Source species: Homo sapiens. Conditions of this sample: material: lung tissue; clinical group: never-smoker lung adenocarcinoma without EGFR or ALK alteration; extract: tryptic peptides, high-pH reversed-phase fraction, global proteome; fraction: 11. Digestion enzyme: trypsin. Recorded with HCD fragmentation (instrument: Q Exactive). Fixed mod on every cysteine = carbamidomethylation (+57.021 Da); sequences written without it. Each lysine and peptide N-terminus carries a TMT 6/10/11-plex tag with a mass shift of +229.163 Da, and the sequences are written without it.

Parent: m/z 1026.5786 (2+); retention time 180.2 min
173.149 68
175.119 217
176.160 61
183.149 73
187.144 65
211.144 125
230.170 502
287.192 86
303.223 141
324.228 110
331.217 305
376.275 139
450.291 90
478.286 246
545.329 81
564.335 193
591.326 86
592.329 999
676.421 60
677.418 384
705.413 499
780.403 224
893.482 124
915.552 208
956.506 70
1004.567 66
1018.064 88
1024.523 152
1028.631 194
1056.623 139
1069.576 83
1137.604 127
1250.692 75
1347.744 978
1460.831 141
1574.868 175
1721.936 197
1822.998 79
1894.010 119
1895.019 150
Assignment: TFNLPLLMLGGGGYTIR (0.99)
Molecular formula: C92[13C]4H155N22[15N]O24S | Explained intensity: 84% | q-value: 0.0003 | Protein: Histone deacetylase 2 (HDAC2, Q92769) | Protein's organism: Homo sapiens | Neutral mass: 2051.143 Da | Residues the ladder does not order: G10-I16
Labelled peaks:
173.149 68 ?
175.119 217 y1
176.160 61 ?
183.149 73 internal-LP-CO
187.144 65 ?
211.144 125 internal-LP
230.170 502 tag ion
287.192 86 ?
303.223 141 a1
324.228 110 internal-LPL
331.217 305 b1
376.275 139 ?
450.291 90 a2
478.286 246 b2
545.329 81 ?
564.335 193 a3
591.326 86 y5-H2O
592.329 999 b3
676.421 60 ?
677.418 384 a4
705.413 499 b4
780.403 224 y8
893.482 124 y9
915.552 208 b6
956.506 70 ?
1004.567 66 ?
1018.064 88 precursor-NH3^2
1024.523 152 y10
1028.631 194 b7
1056.623 139 ?
1069.576 83 ?
1137.604 127 y11
1250.692 75 y12
1347.744 978 y13
1460.831 141 y14
1574.868 175 y15
1721.936 197 y16
1822.998 79 ?
1894.010 119 ?
1895.019 150 ?